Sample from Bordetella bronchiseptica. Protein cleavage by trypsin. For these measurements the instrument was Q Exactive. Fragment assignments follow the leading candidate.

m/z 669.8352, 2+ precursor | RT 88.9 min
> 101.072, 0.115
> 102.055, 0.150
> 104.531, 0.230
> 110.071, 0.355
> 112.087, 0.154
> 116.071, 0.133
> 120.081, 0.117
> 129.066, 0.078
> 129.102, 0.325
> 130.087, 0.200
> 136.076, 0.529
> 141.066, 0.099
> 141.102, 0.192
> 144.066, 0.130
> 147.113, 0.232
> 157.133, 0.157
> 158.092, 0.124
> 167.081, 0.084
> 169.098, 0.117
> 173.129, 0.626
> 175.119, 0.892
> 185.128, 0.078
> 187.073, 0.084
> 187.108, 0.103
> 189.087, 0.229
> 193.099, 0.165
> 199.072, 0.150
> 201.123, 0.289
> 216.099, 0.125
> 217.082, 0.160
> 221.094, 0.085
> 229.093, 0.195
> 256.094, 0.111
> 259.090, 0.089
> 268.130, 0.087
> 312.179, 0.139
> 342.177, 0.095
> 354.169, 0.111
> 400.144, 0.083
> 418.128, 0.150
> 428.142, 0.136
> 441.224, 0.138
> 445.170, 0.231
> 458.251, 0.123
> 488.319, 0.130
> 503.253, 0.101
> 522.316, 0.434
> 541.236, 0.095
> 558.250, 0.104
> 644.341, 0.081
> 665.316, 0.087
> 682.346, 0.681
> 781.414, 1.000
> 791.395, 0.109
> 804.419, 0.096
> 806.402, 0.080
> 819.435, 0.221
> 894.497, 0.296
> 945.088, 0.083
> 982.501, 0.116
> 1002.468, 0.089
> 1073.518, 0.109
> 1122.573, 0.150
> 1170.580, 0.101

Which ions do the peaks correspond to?
y1 at 175.12, y2 at 312.18, y4 at 522.32, y5 at 682.35, y6 at 781.41, y7 at 894.50, b2 at 217.08, b5 at 445.17, b6 at 558.25, y1-NH3 at 158.09, y5-NH3 at 665.32, b2-H2O at 199.07, b3-H2O at 256.09, b5-NH3 at 428.14, a2 at 189.09, internal TGG at 216.10, internal GGN at 229.09, internal GGNI at 342.18, imm. H at 110.07, imm. R-NH3 at 112.09

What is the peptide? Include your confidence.
DTGGNIVC[+57.0215]PLHR (0.99)

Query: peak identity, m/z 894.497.
The peak at m/z 894.497 is y7: the last 7 residues (IVCPLHR), charge 1+.

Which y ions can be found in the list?
y1, y2, y4, y5, y6 and y7.

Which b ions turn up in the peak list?
b2, b5 and b6.

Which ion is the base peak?
The peak at m/z 781.414 belongs to y6, i.e. the last 6 residues (VCPLHR), charge 1+.